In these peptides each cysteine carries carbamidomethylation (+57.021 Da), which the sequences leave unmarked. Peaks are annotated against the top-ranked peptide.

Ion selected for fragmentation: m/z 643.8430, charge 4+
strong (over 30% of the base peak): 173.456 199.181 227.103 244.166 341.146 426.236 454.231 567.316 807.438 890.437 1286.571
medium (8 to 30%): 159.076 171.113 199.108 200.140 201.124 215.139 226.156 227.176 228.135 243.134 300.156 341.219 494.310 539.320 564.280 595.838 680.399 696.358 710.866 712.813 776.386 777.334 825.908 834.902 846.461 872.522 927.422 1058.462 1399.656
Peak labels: {"199.181": "a2", "226.156": "y2-H2O", "227.176": "b2", "244.166": "y2", "341.146": "internal PEN", "341.219": "internal NII", "454.231": "internal LPEN", "494.310": "y4", "539.320": "a5", "564.280": "internal PTDIH", "567.316": "b5", "595.838": "y11(2+)", "680.399": "b6", "696.358": "internal PENIIE", "710.866": "y13(2+)", "776.386": "y14(2+)", "807.438": "y7", "890.437": "y16(2+)"}
Top hit: ILPENIIEVMDN(+0.98)GRGIPTDIHPK - 0.95
Modifications: deamidation on N12; Theoretical neutral mass: 2571.3367 Da; Precursor mass error: +2.4 ppm; Explained intensity: 56%; Backbone bonds with an ion: 10 of 22; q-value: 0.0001; From protein: DNA gyrase subunit B (gyrB, D5RE78); Residues: 64-86; Organism: Fusobacterium nucleatum; Stretches of unproven order: P3-N5, E8-V9, D11-N12, G13-I16, P17-D19, I20-H21, P22-K23

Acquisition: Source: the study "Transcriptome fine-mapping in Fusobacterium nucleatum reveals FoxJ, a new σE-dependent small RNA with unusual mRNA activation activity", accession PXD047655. The biological source of the sample is Fusobacterium nucleatum subsp. nucleatum ATCC 23726. Sample conditions: strain: ATCC 23726; material: cells; genome: NZ_CP028109.1. The sample was digested using trypsin. Mass spectrometer Orbitrap Fusion, fragmentation HCD.